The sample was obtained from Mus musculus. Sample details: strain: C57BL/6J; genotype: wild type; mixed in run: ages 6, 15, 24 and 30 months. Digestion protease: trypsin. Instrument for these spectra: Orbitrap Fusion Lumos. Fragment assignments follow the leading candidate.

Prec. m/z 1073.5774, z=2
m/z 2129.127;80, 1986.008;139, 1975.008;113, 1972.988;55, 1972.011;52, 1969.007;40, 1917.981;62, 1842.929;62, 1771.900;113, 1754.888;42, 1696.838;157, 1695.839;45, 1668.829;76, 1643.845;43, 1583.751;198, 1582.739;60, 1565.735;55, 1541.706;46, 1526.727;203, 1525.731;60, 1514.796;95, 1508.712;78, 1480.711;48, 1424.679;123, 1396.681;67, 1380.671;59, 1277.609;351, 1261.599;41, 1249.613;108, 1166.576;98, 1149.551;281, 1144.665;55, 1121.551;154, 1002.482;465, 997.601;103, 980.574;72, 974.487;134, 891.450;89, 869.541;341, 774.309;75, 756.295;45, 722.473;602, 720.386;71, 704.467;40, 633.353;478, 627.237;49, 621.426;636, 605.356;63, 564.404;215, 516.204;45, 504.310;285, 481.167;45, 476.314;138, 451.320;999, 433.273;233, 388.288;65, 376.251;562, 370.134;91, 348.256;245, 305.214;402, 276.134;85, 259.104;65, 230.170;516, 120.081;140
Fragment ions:
451.32 y1 +K[TMTpro]
564.40 y2 +I
621.43 y3 +G
722.47 y4 +T
869.54 y5 +F
997.60 y6 +Q
1144.67 y7 +F
376.25 b1 +[TMTpro]-A
433.27 b2 +G
504.31 b3 +A
633.35 b4 +E
720.39 b5 +S
1002.48 b8 +D[Dehydrated]GQ
1149.55 b9 +F
1277.61 b10 +Q
1424.68 b11 +F
1525.73 b12 +T
1582.74 b13 +G
1695.84 b14 +I
704.47 y4-H2O
980.57 y6-NH3
1696.84 y13-NH3
1508.71 b12-NH3
348.26 a1
476.31 a3
605.36 a4
974.49 a8
1121.55 a9
1249.61 a10
1396.68 a11
276.13 QF internal
370.13 SD[Dehydrated]GQ internal
120.08 imm F
305.21 cleaved tag
Top candidate: [TMTpro]-AGAESD[Dehydrated]GQFQFTGIK[TMTpro]
Reliability: 0.85
Other possibilities: nothing close
Modifications: a TMTpro tag on the N-terminus, dehydration on D6 and a TMTpro tag on K15 | Elemental formula: C84[13C]14H150N20[15N]4O29 | Intensity explained: 75% | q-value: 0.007 | Protein match: ATP synthase F(0) complex subunit k, mitochondrial (Atp5mk, Q78IK2) | Protein's organism: Mus musculus | Stretches of unproven order: D6-Q8